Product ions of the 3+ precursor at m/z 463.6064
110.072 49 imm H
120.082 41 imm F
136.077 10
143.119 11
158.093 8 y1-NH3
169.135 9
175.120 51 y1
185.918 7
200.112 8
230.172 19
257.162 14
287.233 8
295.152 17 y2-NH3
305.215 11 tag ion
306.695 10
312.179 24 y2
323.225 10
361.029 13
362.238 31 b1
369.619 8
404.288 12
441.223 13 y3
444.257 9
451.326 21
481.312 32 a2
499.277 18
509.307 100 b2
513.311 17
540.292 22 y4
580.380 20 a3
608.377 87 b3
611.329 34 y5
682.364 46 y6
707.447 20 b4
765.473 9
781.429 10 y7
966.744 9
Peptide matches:
1) [TMTpro]-GFVVAAVEHR (0.99)
Molecular formula: C57[13C]7H102N16[15N]2O16
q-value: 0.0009
Organism: Mus musculus
Order not shown by the fragments: none

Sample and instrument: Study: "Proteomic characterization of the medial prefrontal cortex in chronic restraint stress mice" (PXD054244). Material from Mus musculus was analysed. The sample: material: medial prefrontal cortex. The protease used was trypsin. Acquired on Orbitrap Fusion Lumos.